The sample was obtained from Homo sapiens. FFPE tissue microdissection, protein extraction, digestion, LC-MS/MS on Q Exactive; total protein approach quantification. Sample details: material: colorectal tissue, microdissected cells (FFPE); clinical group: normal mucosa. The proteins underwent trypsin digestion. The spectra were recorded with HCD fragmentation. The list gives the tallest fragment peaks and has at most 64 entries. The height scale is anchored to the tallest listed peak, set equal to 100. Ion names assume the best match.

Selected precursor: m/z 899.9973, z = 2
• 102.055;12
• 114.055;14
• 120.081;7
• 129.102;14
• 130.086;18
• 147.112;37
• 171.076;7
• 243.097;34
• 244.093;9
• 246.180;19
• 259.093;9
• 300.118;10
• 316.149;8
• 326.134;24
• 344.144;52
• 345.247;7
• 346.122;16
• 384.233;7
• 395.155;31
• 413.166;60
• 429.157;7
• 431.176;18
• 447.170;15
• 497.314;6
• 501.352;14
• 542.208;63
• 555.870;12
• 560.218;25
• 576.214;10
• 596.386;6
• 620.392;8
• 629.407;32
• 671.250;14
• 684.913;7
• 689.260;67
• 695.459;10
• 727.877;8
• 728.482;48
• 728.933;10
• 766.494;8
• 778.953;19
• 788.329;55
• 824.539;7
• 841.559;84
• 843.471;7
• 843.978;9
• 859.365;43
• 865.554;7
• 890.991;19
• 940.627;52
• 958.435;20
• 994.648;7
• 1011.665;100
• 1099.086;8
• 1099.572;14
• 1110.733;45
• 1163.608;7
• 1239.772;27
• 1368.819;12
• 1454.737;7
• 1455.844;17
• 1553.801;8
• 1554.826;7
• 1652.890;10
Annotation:
y1 147.112
y2 246.180
y3 345.247
y4 501.352
y5 629.407
y6 728.482
y7 841.559
y8 940.627
y9 1011.665
y10 1110.733
y10^2 555.870
y11 1239.772
y11^2 620.392
y12 1368.819
y12^2 684.913
y13 1455.844
y14^2 778.953
y15^2 843.471
b1 114.055
b2 243.097
b3 344.144
b4 431.176
b5 560.218
b6 689.260
b7 788.329
b8 859.365
b9 958.435
b13 1454.737
b13^2 727.877
b14 1553.801
b15 1652.890
y1-H2O 129.102
y1-NH3 130.086
y7-NH3 824.539
b3-H2O 326.134
b4-H2O 413.166
b5-H2O 542.208
b6-H2O 671.250
a3 316.149
precursor-H2O^2 890.991
internal EE 259.093
internal SEE 346.122
internal VQR 384.233
internal ETSE 447.170
internal LVQR 497.314
imm E 102.055
y15^2+i 843.978
Candidate sequences:
1. (+42.01)-AETSEEVAVLVQRVVK (99%)
PTMs: acetylation on the N-terminus | Elemental formula: C78H135N21O27 | Explained intensity: 88% | Cleavages seen: 15 of 15 | Protein: Protein prenyltransferase alpha subunit repeat-containing protein 1 (PTAR1, Q7Z6K3) | Organism: Homo sapiens | Neutral mass: 1797.980 Da